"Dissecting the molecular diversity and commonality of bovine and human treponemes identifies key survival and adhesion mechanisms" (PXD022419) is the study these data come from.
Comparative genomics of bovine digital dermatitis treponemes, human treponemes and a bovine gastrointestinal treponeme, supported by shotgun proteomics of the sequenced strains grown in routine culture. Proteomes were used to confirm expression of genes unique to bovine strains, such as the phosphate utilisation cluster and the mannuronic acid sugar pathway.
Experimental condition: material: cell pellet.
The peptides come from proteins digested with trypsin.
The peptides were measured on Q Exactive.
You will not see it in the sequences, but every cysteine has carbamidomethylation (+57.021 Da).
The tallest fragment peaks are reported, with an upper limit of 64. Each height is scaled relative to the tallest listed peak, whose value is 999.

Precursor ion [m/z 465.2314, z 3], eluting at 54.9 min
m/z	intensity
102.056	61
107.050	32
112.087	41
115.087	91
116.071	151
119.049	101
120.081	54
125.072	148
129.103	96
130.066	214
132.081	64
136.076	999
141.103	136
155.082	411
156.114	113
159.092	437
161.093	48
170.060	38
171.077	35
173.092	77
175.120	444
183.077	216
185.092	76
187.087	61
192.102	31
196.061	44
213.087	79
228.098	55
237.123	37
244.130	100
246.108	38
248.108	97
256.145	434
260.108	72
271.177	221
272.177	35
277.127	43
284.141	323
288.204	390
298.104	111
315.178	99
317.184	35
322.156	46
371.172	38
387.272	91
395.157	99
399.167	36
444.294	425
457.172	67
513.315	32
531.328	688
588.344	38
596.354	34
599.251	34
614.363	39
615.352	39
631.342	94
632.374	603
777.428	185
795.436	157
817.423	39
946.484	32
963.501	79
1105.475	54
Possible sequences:
  EADPWYTSGVLR, probability 0.99
Bond coverage: 7 of 11; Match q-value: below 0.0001
What each peak is:
102.056 → a1
112.087 → imm. R-NH3
136.076 → imm. Y
159.092 → imm. W
173.092 → a2
175.120 → y1
183.077 → b2-H2O
185.092 → int. DP-CO
213.087 → int. DP
228.098 → int. TSG-H2O
244.130 → int. SGV
246.108 → int. TSG
256.145 → int. PW-CO
271.177 → y2-NH3
284.141 → int. PW
288.204 → y2
298.104 → b3-H2O
387.272 → y3
395.157 → b4-H2O
399.167 → int. DPW
444.294 → y4
513.315 → y5-H2O
531.328 → y5
599.251 → b5
614.363 → y6-H2O
615.352 → y6-NH3
632.374 → y6
777.428 → y7-H2O
795.436 → y7
963.501 → y8-H2O